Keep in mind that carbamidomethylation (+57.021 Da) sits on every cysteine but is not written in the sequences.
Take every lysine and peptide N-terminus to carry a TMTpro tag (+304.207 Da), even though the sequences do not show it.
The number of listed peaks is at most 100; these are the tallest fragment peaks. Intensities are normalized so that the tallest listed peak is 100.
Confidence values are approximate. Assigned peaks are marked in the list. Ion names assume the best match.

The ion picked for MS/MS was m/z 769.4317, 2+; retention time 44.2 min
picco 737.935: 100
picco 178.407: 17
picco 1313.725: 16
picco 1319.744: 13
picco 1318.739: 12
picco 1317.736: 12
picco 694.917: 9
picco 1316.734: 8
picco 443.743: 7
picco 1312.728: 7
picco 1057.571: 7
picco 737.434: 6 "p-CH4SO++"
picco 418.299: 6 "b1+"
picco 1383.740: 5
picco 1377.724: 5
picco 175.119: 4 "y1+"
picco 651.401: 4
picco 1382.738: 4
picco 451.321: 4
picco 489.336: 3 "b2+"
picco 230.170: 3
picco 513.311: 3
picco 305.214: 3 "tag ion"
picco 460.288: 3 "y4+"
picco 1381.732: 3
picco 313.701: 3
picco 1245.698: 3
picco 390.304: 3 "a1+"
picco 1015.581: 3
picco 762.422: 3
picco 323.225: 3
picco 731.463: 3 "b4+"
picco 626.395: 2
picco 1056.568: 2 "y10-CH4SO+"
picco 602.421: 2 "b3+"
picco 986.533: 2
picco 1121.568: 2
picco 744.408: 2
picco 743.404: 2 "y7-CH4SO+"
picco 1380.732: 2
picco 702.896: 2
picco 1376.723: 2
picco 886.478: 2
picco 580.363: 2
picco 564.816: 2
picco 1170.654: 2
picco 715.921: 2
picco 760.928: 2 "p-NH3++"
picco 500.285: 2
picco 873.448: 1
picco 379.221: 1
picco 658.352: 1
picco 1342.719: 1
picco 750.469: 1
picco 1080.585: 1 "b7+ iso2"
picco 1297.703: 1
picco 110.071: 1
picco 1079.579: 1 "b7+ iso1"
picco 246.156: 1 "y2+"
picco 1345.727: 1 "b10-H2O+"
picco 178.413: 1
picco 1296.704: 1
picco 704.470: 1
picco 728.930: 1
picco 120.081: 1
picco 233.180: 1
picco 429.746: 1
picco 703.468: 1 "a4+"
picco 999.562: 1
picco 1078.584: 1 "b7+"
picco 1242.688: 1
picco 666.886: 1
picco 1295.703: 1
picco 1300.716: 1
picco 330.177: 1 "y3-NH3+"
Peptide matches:
1) LALEM[Oxidation]AELTAR | 80%
Neutral mass: 1536.849 Da

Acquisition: Taxon: Homo sapiens. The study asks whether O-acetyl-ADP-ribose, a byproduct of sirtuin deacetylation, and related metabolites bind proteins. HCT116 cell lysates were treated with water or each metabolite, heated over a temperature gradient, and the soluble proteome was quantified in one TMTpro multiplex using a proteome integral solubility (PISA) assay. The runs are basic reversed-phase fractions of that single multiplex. The protease used was trypsin. Precursors were fragmented using HCD; instrument: Orbitrap Fusion Lumos.